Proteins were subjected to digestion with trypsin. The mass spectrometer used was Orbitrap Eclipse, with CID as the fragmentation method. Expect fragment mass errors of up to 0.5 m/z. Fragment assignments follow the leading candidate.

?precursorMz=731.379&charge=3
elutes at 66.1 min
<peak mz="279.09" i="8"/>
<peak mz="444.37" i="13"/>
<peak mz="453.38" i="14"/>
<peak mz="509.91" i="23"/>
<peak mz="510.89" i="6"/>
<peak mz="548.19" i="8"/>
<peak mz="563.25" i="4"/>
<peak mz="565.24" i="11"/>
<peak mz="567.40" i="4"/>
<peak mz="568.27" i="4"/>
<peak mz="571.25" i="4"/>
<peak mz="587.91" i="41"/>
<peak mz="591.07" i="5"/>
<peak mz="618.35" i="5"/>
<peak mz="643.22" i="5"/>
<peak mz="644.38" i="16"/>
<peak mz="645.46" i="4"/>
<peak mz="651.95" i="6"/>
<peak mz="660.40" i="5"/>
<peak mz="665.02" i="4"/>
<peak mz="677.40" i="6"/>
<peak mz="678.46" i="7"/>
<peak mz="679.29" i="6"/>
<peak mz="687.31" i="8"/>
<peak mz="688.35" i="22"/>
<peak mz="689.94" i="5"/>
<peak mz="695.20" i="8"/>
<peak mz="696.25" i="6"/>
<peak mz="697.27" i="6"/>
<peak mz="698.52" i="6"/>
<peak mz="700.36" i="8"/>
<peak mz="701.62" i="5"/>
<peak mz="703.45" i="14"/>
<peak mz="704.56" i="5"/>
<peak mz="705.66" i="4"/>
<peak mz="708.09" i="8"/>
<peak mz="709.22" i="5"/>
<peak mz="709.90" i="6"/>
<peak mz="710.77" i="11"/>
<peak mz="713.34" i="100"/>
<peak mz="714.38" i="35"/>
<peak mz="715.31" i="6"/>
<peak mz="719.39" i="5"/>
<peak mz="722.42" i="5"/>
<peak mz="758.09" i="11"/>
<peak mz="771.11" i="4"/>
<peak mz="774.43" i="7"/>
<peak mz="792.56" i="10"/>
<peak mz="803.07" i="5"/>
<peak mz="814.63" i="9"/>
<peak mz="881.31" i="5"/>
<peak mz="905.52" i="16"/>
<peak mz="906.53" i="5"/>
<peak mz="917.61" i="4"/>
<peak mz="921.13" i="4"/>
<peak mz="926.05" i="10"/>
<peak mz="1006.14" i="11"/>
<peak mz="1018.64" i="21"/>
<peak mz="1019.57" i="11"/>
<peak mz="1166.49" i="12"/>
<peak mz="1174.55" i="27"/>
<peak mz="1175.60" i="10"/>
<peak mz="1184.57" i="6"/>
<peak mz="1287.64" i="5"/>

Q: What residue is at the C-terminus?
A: Arginine (R)

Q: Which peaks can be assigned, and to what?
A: y(4)+ 565.24 | y(5)+ 678.46 | y(10)+ 1174.55 | y(10)++ 587.91 | b(2)+ 563.25 | b(4)+ 792.56 | b(6)+ 1018.64 | b(6)++ 509.91 | b(11)++ 758.09 | b(12)++ 814.63 | y(5)-H2O+ 660.40 | y(7)++ or b(5)++ 453.38 | y(11)++ or b(9)++ 644.38 | y(7)+ or b(5)+ 905.52 | b(6)+ isotope 1019.57 | y(10)+ isotope 1175.60

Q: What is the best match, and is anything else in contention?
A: [+304.2071]-EEQTILPGDNLITEC[+57.0215]R
How sure: 99%
Other candidates: none in contention